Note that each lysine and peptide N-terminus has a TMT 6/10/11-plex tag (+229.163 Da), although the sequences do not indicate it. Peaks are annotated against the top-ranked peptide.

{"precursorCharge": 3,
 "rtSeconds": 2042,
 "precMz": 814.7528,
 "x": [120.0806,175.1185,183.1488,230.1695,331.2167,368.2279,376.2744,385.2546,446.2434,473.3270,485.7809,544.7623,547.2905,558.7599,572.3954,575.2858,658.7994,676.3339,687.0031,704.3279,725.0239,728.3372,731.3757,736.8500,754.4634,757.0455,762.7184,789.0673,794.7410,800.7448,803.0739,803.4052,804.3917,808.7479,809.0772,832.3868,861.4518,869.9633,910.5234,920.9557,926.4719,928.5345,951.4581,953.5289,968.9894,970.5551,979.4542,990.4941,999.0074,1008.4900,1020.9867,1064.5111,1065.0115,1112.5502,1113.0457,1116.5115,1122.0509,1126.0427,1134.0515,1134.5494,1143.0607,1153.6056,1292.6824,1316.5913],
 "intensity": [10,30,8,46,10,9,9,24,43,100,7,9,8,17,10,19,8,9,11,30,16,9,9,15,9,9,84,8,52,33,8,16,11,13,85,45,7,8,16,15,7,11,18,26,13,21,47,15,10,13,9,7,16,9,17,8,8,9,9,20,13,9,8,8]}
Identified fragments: y1 +R at 175.12; y3 +PL at 385.25; y8 at 970.56; y8++ at 485.78; y14++ at 869.96; y16++ +EE at 999.01; b1 +T at 331.22; b2 +D at 446.24; b3 +E at 575.29; b4 +E at 704.33; b5 +Q at 832.39; b6 +F at 979.45; b7 +H at 1116.51; b7++ at 558.76; b9 +AE at 1316.59; b9++ at 658.80; b10++ +R at 736.85; b14++ at 951.46; y3-NH3 at 368.23; y8-NH3 at 953.53; y14-NH3++ at 861.45; y16-NH3++ at 990.49; b10-NH3++ at 728.34; b15-NH3++ at 1020.99; a3 at 547.29; a4 at 676.33; a5 at 804.39; precursor-H2O+++ at 808.75; precursor-NH3+++ at 809.08; imm(F) at 120.08; whole tag at 230.17
Leading candidate: TDEEQFHAERPQFGRPLR
Conf.: 99%
Modifications: only the fixed ones | Molecular formula: C104[13C]4H165N32[15N]O32 | Calculated mass: 2441.2403 Da | Precursor error: -1.5 ppm | Cleavages seen: 12 of 17 | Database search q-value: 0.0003 | Taxon: Drosophila melanogaster | Observed mass: 2441.237 Da | Stretches of unproven order: A8-E9, P11-G14, P16-L17

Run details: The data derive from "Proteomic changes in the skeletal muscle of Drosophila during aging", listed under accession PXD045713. Material from Drosophila melanogaster was analysed. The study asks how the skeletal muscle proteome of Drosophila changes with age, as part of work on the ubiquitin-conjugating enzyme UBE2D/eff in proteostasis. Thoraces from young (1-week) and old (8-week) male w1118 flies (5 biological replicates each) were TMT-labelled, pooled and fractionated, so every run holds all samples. Sample details: run type: fraction series; strain: w1118; material: thorax (skeletal muscle), male; mixed conditions: age 1 week and 8 weeks; fraction: 4. Digestion of the proteins employed trypsin. Spectra were recorded on Orbitrap Fusion using HCD fragmentation.